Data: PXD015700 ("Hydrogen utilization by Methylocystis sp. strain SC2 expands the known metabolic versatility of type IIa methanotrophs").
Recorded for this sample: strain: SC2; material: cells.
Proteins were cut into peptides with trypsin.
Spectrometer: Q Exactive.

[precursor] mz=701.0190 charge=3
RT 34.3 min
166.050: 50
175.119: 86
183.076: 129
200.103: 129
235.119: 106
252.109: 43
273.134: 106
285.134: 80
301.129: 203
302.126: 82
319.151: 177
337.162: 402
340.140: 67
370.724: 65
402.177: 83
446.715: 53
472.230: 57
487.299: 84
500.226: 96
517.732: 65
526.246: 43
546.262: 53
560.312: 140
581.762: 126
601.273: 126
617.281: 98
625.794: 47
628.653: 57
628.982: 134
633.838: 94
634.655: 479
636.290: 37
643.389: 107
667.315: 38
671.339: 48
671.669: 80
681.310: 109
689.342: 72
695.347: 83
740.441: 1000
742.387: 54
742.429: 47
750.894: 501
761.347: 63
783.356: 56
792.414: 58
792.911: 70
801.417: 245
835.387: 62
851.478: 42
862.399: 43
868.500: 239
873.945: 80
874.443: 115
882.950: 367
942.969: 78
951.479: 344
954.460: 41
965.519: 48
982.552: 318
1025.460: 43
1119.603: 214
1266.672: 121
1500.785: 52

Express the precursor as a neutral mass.
First m/z − 1.00728, then × 3: 2100.035 Da.

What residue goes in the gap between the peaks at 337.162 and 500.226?
Taking the difference yields 163.064, in agreement with tyrosine (Y), residue mass 163.063.

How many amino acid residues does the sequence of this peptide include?
A total of 18 residues.

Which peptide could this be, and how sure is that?
AQHYTPHFHNQPGVAQIR (99%)

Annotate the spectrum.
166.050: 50 ?
175.119: 86 y1
183.076: 129 b2-NH3
200.103: 129 b2
235.119: 106 PH internal
252.109: 43 HN internal
273.134: 106 HY-CO internal
285.134: 80 HF internal
301.129: 203 HY internal
302.126: 82 ?
319.151: 177 b3-H2O
337.162: 402 b3
340.140: 67 ?
370.724: 65 y7++
402.177: 83 HYT internal
446.715: 53 ?
472.230: 57 a4
487.299: 84 y4
500.226: 96 b4
517.732: 65 ?
526.246: 43 ?
546.262: 53 ?
560.312: 140 ?
581.762: 126 ?
601.273: 126 b5
617.281: 98 b10++
625.794: 47 ?
628.653: 57 ?
628.982: 134 ?
633.838: 94 y11++
634.655: 479 y16+++
636.290: 37 ?
643.389: 107 y6
667.315: 38 ?
671.339: 48 ?
671.669: 80 ?
681.310: 109 b11++
689.342: 72 ?
695.347: 83 precursor-NH3+++
740.441: 1000 y7
742.387: 54 y13-NH3++
742.429: 47 ?
750.894: 501 y13++
761.347: 63 PHFHNQ internal
783.356: 56 ?
792.414: 58 y14-H2O++
792.911: 70 y14-NH3++
801.417: 245 y14++
835.387: 62 b7
851.478: 42 y8-NH3
862.399: 43 ?
868.500: 239 y8
873.945: 80 y15-H2O++
874.443: 115 y15-NH3++
882.950: 367 y15++
942.969: 78 y16-NH3++
951.479: 344 y16++
954.460: 41 ?
965.519: 48 y9-NH3
982.552: 318 ?
1025.460: 43 ?
1119.603: 214 y10
1266.672: 121 y11
1500.785: 52 y13